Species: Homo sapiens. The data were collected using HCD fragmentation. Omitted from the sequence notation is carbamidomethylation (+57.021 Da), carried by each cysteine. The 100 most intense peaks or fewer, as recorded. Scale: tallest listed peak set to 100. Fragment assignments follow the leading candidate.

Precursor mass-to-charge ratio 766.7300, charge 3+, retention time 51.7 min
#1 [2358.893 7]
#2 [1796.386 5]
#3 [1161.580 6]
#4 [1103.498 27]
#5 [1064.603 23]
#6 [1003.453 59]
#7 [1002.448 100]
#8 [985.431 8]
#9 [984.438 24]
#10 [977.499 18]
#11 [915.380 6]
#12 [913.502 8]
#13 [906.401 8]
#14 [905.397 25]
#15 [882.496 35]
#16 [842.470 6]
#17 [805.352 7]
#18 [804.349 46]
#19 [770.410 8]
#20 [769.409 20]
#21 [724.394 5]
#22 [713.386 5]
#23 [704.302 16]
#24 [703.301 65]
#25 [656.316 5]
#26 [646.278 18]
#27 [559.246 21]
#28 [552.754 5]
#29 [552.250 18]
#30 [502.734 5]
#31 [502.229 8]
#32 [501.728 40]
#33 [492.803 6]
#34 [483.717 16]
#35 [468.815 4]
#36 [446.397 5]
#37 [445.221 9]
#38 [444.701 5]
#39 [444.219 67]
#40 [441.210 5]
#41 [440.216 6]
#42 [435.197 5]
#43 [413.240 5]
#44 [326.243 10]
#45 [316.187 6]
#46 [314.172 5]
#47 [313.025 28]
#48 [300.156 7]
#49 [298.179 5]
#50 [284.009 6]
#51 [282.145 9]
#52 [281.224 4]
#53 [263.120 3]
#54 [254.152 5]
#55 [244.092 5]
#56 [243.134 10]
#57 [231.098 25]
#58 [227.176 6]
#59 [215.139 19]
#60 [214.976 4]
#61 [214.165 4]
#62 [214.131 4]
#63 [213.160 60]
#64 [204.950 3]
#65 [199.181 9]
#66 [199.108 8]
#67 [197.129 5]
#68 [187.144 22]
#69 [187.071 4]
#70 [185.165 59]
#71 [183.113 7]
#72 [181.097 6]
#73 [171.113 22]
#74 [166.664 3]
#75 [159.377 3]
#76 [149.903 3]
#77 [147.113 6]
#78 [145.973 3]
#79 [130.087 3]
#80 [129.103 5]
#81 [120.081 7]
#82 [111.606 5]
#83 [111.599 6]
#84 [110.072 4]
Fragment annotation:
231.10: y2
444.22: y4
559.25: y5
646.28: y6
703.30: y7
804.35: y8
905.40: y9
1002.45: y10
501.73: y10^2
1103.50: y11
552.25: y11^2
213.16: b2
326.24: b3
769.41: b8
882.50: b9
984.44: y10-H2O
1064.60: b11-H2O
185.17: a2
171.11: int(GL)
181.10: int(TP-H2O)
187.07: int(GE)
187.14: int(TI-CO)
197.13: int(TI-H2O)
199.11: int(TP)
199.18: int(LL-CO)
214.13: int(GR)
215.14: int(TI)
227.18: int(LL)
243.13: int(LE)
244.09: int(GEG)
282.15: int(EGL-H2O)
300.16: int(EGL)
314.17: int(LEA)
316.19: int(TIT)
413.24: int(TITP)
214.17: b2 iso1
445.22: y4 iso1
502.23: y10^2 iso1
502.73: y10^2 iso2
552.75: y11^2 iso1
704.30: y7 iso1
770.41: b8 iso1
805.35: y8 iso1
906.40: y9 iso1
1003.45: y10 iso1
Top candidate: VLLEAGEGLVTITPTTGSDGRPD
Probability correct: 0.99
Alternative assignments: -
Modified residues: none; Formula: C98H164N26O37; Monoisotopic mass: 2297.1751 Da; Explained intensity: 80%; Bonds covered: 13 of 22; Protein match: Dipeptidyl peptidase 3 (DPP3, Q9NY33); Species: Homo sapiens